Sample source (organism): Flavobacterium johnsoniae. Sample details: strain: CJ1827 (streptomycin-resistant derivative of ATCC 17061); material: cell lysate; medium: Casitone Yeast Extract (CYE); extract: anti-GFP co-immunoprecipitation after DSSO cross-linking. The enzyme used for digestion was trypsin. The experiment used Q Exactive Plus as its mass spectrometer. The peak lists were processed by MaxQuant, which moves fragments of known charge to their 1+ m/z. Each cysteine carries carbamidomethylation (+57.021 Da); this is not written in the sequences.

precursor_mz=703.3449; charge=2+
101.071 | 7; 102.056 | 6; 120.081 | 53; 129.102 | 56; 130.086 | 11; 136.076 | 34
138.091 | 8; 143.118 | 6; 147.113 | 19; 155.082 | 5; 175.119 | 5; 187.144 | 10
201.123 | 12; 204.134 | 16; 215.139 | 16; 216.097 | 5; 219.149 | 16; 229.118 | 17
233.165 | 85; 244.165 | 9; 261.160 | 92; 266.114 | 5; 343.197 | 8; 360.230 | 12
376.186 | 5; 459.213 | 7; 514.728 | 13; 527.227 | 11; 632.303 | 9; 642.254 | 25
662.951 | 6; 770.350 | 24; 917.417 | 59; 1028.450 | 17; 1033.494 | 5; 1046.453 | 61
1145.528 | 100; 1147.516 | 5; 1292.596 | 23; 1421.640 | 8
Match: LFVEFKDCYGK [99%]
Mods: only the fixed ones; Molecular formula: C66H96N14O18S; Calculated mass: 1404.6748 Da; Mass error: +0.3 ppm; Precursor neutral mass: 1404.675 Da
Explained peaks:
m/z 102.056: imm. E
m/z 120.081: imm. F
m/z 129.102: y1-H2O+
m/z 130.086: y1-NH3+
m/z 136.076: imm. Y
m/z 147.113: y1+
m/z 201.123: int VE-CO
m/z 204.134: y2+
m/z 229.118: int VE
m/z 233.165: a2+
m/z 261.160: b2+
m/z 360.230: b3+
m/z 376.186: int FVE
m/z 459.213: y7++
m/z 514.728: y8-H2O++
m/z 527.227: y4+
m/z 642.254: y5+
m/z 770.350: y6+
m/z 917.417: y7+
m/z 1028.450: y8-H2O+
m/z 1046.453: y8+
m/z 1145.528: y9+
m/z 1292.596: y10+